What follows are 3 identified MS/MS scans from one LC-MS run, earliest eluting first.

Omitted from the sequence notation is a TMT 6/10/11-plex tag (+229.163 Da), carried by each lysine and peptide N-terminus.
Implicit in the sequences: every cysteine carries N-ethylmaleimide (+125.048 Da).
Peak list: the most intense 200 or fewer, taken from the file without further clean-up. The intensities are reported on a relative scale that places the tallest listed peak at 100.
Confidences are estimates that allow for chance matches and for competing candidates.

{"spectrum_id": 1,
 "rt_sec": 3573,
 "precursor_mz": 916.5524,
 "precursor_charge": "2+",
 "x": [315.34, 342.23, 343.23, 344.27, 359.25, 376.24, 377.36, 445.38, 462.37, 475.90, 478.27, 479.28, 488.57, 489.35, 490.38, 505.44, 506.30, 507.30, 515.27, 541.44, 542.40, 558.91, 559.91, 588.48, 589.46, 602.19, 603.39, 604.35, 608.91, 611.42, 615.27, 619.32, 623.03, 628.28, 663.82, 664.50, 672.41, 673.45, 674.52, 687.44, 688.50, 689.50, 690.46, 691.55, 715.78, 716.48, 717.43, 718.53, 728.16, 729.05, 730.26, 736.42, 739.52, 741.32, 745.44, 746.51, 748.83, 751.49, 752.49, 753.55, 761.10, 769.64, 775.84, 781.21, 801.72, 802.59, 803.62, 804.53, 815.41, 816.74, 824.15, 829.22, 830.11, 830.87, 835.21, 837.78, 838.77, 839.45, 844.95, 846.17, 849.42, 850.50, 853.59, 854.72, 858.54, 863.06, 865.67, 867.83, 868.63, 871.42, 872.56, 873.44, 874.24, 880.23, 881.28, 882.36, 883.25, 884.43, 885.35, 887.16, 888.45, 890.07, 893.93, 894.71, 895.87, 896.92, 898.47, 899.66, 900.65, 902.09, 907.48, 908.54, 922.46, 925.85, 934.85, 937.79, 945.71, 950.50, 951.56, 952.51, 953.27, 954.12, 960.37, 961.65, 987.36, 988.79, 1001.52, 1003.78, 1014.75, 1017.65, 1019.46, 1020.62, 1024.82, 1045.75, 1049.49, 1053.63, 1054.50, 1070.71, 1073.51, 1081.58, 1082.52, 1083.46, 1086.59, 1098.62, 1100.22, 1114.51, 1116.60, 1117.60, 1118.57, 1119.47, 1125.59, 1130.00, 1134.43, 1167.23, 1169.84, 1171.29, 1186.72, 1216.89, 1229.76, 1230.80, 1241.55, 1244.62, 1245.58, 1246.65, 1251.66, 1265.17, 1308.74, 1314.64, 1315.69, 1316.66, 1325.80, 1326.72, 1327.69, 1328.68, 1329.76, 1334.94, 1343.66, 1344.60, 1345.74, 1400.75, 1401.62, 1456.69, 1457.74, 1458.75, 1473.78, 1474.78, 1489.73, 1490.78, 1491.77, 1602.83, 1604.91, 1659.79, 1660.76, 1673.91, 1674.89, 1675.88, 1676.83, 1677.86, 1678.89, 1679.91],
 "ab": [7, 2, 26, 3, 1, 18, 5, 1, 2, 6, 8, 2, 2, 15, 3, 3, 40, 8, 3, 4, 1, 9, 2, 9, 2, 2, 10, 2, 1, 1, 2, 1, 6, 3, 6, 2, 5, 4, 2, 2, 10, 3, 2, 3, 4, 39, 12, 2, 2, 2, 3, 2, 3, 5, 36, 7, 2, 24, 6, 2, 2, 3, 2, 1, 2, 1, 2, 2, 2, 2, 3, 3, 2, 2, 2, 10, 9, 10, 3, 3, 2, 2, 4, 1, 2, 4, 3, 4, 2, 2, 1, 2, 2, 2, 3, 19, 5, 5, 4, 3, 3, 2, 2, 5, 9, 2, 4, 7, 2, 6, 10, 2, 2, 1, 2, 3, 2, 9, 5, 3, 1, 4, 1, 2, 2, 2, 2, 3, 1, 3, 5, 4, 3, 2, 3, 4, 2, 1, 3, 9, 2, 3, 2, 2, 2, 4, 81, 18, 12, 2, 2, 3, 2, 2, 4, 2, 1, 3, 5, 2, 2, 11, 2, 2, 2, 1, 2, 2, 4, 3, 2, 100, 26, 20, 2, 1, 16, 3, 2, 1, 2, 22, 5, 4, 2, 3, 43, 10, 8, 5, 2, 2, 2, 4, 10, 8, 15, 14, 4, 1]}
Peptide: IYPLPHMYVIK, almost certain
Molecular formula: C84[13C]8H144N16[15N]2O18S | Precursor error: +3.6 ppm | Bond coverage: 10 of 10 | Order taken from the database: none
Annotated peaks:
343.23 → b1
376.24 → y1
377.36 → y1 isotope
478.27 → a2
489.35 → y2
490.38 → y2 isotope
506.30 → b2
507.30 → b2 isotope
558.91 → y7++
588.48 → y3
589.46 → y3 isotope
603.39 → b3
604.35 → b3 isotope
688.50 → a4
716.48 → b4
717.43 → b4 isotope
745.44 → y10++
751.49 → y4
752.49 → y4 isotope
882.36 → y5
883.25 → y5 isotope
907.48 → parent-H2O++
950.50 → b6
951.56 → b6 isotope
1019.46 → y6
1020.62 → y6 isotope
1081.58 → b7
1082.52 → b7 isotope
1098.62 → y7-H2O
1116.60 → y7
1117.60 → y7 isotope
1229.76 → y8
1230.80 → y8 isotope
1244.62 → b8
1245.58 → b8 isotope
1315.69 → a9
1326.72 → y9
1327.69 → y9 isotope
1343.66 → b9
1344.60 → b9 isotope
1456.69 → b10
1457.74 → b10 isotope
1489.73 → y10
1490.78 → y10 isotope

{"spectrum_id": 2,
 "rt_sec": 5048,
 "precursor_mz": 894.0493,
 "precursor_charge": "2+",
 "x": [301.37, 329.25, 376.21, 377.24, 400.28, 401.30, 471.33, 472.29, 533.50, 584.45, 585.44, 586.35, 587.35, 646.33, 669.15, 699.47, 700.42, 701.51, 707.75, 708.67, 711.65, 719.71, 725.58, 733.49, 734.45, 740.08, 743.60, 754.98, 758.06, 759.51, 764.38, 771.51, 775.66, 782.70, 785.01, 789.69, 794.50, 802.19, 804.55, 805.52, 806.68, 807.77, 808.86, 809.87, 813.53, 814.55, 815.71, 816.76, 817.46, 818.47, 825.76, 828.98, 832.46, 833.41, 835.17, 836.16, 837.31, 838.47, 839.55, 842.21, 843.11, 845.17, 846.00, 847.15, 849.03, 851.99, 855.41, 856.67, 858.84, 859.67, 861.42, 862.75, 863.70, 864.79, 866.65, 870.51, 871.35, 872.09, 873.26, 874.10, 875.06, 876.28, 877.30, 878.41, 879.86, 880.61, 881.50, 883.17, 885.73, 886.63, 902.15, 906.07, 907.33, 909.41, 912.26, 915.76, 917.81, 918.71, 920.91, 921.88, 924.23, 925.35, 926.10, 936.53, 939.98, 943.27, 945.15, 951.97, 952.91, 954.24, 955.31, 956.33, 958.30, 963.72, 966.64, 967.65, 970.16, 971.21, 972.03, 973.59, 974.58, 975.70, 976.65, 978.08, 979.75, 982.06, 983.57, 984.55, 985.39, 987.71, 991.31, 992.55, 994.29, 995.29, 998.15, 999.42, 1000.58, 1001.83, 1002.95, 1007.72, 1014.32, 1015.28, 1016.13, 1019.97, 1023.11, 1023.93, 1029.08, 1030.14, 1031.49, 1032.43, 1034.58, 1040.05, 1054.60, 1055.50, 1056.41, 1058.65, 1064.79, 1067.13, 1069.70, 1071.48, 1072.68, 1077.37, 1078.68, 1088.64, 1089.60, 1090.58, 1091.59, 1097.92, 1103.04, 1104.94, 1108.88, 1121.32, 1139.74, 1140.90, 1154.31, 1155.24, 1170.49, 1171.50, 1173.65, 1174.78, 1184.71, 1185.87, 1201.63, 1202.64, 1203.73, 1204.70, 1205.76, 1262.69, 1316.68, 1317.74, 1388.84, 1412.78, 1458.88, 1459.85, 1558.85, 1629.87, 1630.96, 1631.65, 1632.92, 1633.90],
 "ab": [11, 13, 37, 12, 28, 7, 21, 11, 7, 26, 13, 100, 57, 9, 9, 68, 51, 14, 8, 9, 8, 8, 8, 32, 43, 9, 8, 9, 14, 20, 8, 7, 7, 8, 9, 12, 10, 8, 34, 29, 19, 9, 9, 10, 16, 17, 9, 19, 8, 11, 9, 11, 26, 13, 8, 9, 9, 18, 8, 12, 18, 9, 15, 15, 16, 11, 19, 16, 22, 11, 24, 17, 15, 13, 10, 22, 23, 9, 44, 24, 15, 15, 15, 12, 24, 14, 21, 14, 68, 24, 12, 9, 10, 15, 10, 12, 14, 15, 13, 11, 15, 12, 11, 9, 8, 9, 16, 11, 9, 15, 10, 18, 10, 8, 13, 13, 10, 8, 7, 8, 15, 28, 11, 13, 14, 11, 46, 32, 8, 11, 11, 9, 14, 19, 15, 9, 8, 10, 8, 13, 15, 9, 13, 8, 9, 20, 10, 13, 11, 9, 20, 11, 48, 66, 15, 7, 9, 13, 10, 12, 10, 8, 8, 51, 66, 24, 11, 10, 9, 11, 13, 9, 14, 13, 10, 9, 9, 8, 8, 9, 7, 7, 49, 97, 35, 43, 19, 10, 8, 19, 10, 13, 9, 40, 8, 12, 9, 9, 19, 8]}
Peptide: VAAIDNGLAFPLK, almost certain
Molecular formula: C78[13C]8H141N17[15N]2O21 | Precursor error: +4.6 ppm | Bond coverage: 11 of 12 | Order taken from the database: P11-L12
Annotated peaks:
329.25 → b1
376.21 → y1
377.24 → y1 isotope
400.28 → b2
401.30 → b2 isotope
471.33 → b3
584.45 → b4
585.44 → b4 isotope
586.35 → y3
699.47 → b5
733.49 → y4
804.55 → y5
813.53 → b6
870.51 → b7
974.58 → y7
983.57 → b8
984.55 → b8 isotope
1054.60 → b9
1088.64 → y8
1184.71 → b10-NH3
1201.63 → b10
1203.73 → y9
1316.68 → y10
1458.88 → y12

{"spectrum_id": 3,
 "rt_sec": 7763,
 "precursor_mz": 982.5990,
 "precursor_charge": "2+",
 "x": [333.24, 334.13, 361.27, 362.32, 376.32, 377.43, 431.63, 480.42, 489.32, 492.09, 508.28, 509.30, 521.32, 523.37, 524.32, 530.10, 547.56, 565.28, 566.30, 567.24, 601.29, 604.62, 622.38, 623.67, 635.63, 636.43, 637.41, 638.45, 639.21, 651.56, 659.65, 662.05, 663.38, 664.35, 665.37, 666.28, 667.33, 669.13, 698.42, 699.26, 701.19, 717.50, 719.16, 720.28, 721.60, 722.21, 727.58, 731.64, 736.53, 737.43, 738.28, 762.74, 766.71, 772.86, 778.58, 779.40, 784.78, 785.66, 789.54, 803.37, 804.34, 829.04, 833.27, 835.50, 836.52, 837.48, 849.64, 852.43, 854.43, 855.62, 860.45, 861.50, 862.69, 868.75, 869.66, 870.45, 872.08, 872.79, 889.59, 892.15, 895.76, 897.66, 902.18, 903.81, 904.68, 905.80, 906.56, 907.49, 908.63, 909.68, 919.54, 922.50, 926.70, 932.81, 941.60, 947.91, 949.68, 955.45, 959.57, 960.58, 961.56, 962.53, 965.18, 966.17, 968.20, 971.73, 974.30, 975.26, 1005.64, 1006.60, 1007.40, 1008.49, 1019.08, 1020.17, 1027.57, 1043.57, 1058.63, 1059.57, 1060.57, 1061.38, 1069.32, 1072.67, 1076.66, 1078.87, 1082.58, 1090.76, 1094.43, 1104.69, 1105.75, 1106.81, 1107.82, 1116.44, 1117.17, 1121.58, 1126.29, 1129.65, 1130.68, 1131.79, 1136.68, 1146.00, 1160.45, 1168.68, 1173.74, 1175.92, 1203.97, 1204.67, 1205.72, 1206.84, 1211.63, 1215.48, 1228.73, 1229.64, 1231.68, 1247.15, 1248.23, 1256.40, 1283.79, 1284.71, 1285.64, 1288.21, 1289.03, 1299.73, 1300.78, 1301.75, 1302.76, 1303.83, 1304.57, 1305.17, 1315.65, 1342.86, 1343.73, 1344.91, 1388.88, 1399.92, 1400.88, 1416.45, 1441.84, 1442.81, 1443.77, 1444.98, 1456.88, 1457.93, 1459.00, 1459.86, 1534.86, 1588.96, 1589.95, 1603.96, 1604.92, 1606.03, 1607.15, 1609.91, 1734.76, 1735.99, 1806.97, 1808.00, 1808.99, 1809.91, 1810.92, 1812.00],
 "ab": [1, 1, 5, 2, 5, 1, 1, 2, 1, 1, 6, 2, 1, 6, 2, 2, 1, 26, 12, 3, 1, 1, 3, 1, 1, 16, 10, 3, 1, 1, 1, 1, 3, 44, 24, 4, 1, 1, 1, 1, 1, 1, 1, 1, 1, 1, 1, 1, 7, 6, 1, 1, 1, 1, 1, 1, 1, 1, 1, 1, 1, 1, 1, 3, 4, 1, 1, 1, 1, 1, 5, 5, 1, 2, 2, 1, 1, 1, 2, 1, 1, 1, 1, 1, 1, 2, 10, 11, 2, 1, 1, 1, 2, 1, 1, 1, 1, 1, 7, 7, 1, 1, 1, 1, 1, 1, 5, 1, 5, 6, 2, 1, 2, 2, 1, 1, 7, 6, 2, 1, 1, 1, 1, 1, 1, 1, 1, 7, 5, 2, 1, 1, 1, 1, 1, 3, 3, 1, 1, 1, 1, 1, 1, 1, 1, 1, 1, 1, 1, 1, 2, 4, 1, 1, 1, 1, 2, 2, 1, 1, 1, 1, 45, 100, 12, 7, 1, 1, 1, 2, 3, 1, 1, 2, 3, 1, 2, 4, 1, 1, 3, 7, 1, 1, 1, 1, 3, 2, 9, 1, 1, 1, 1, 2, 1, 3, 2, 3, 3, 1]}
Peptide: MFGVPVVVAVNVFK, almost certain
Molecular formula: C89[13C]8H156N18[15N]2O20S | Precursor error: +5.1 ppm | Bond coverage: 12 of 13 | Order taken from the database: P5-V6
Annotated peaks:
361.27 → b1
376.32 → y1
377.43 → y1 isotope
508.28 → b2
509.30 → b2 isotope
523.37 → y2
524.32 → y2 isotope
565.28 → b3
566.30 → b3 isotope
622.38 → y3
636.43 → a4
664.35 → b4
665.37 → b4 isotope
736.53 → y4
835.50 → y5
860.45 → b6
906.56 → y6
959.57 → b7
1005.64 → y7
1058.63 → b8
1059.57 → b8 isotope
1104.69 → y8
1105.75 → y8 isotope
1129.65 → b9
1130.68 → b9 isotope
1228.73 → b10
1283.79 → y10-NH3
1284.71 → y10-NH3 isotope
1300.78 → y10
1342.86 → b11
1441.84 → b12
1456.88 → y12
1603.96 → y13

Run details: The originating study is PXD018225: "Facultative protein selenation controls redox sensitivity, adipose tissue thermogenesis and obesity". Species of origin: Mus musculus. Enzyme: trypsin. The instrument was LTQ Orbitrap Velos, and the fragmentation method was CID. The fragment scans are low resolution (about ±0.5 m/z).